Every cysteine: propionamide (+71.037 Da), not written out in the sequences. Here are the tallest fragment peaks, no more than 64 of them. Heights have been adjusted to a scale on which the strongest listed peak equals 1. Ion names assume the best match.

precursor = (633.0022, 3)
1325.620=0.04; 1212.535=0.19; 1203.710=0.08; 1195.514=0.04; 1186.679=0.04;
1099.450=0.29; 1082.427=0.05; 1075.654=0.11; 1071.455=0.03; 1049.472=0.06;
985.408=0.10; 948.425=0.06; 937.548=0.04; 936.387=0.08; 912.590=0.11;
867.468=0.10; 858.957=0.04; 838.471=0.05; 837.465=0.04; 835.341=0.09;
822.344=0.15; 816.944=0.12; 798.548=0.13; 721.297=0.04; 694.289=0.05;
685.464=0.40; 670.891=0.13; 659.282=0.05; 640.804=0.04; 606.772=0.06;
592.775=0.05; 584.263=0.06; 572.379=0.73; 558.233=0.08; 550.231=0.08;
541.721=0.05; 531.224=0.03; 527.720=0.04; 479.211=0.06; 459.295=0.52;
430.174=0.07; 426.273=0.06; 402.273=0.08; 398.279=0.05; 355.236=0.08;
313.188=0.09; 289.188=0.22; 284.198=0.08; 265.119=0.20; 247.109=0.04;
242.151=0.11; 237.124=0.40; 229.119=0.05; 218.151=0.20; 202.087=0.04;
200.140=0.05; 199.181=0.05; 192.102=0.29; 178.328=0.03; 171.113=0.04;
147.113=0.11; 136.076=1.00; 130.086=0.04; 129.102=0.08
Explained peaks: {"y1-18": 129.102, "y1-17": 130.086, "Y immonium": 136.076, "y1": 147.113, "int(LG)": 171.113, "y2-18": 200.140, "y2": 218.151, "a2": 237.124, "int(GLA)": 242.151, "b2-18": 247.109, "b2": 265.119, "int(LLG)": 284.198, "y3": 289.188, "int(GLAA)": 313.188, "int(LGLA)": 355.236, "y4": 402.273, "int(YEH)": 430.174, "y5": 459.295, "int(TYEH)": 531.224, "b8-17^2": 541.721, "b8^2": 550.231, "int(YEHQ)": 558.233, "y6": 572.379, "b9^2": 606.772, "y12^2": 670.891, "y7": 685.464, "b5": 694.289, "y8": 798.548, "y14^2": 816.944, "b6": 822.344, "y15-17^2": 858.957, "y15^2": 867.468, "y9": 912.590, "b7": 985.408, "a8": 1071.455, "y10": 1075.654, "b8-17": 1082.427, "b8": 1099.450, "y11-17": 1186.679, "b9-17": 1195.514, "y11": 1203.710, "b9": 1212.535, "b10": 1325.620}
Peptide call: YTYEHQYNLLLGLAAK (high)
Modified residues: none | Precursor error: +3.5 ppm | Backbone bonds with an ion: 14 of 15 | Cleavage: one end was not made by the enzyme

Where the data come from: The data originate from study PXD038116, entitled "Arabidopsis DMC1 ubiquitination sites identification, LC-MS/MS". The protease here was trypsin. Run on Orbitrap Fusion Lumos.